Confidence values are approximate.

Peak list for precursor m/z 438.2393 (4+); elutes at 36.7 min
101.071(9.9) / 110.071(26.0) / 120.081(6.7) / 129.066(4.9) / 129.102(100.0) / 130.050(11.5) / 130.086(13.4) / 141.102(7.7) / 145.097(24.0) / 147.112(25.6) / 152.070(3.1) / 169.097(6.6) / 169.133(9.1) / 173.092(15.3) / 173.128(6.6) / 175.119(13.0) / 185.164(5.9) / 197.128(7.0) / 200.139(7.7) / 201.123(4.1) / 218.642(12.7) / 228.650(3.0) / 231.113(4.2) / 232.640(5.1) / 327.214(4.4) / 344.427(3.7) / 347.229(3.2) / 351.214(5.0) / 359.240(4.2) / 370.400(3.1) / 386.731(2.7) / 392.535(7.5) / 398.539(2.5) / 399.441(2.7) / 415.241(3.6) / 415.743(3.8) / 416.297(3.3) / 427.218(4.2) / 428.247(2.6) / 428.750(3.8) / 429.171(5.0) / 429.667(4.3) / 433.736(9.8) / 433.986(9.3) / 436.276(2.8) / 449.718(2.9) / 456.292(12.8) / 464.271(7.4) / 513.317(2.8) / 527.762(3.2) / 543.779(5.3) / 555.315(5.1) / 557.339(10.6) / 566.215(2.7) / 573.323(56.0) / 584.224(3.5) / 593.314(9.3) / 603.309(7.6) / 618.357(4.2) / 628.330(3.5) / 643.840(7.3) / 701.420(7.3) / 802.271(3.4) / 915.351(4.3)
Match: RIGHTVEREDTPAIR
How sure: very high, 99%
Mass error: -0.0 ppm; Share of listed intensity explained: 23%; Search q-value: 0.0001; Source protein: Large ribosomal subunit protein uL30 (rpmD, P0AG53)
Assigned peaks: {"110.071": "immonium H", "175.119": "y1+", "228.650": "y4++", "232.640": "b4++", "327.214": "b3+", "359.240": "y3+", "398.539": "b10+++", "433.736": "p-H2O++++", "433.986": "p-NH3++++", "436.276": "a4+", "456.292": "y4+", "464.271": "b4+", "543.779": "y9++", "557.339": "y5+", "593.314": "y10++", "643.840": "y11++"}

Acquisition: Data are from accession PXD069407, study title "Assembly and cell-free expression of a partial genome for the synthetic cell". Experimental condition: material: cell-free expression reaction (PURE system); time: 16 h at 37 °C; extract: tryptic digest. Protease: trypsin. The measurements were made on Q Exactive.